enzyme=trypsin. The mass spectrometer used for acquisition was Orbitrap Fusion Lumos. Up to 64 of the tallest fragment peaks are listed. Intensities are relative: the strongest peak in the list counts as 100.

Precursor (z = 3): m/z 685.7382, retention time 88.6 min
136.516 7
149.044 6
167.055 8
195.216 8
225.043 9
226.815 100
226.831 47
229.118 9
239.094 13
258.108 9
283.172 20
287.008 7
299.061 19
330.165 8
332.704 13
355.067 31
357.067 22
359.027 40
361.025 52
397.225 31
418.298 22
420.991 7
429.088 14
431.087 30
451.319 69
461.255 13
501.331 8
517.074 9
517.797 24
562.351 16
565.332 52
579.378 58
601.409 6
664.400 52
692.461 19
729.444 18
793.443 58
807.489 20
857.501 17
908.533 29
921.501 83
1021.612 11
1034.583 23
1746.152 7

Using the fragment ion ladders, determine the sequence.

The precursor at m/z 685.7382, charge 3+, has a neutral mass of 2054.193 Da.

y-ion ladder, read starting at the C-terminus, from H2O plus a proton (19.018):
y1 451.319: +432.301 = K(+304.21)
y2 579.378: +128.059 = Q
y3 692.461: +113.083 = L/I
y4 807.489: +115.028 = D
y5 908.533: +101.044 = T
y6 1021.612: +113.079 = L/I
MH+ - last y ion: 1033.59 = an open gap

b ladder, starting at 1.007 for a proton, read from the N-terminus:
b1 418.298: +417.291 = L/I with the terminal +304.21
b2 565.332: +147.034 = M(+15.99)
b3 664.400: +99.068 = V
b4 793.443: +129.043 = E
b5 921.501: +128.058 = Q
b6 1034.583: +113.082 = L/I

For the matched peptide, (tmtpro)-LM(ox)VEQILTDLQK(tmtpro), the calculated mass is 2054.194 Da. Telling L from I takes more than these masses.

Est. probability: 0.99
Fragment annotation: 921.501: b5 | 451.319: y1 | 579.378: y2 | 793.443: b4 | 664.400: b3 | 565.332: b2 | 908.533: y5 | 1034.583: b6 | 418.298: b1 | 807.489: y4 | 692.461: y3 | 729.444: b4-CH4SO | 857.501: b5-CH4SO | 562.351: y2-NH3 | 1021.612: y6 | 229.118: int VE | 258.108: int EQ | 330.165: int LTD | 501.331: b2-CH4SO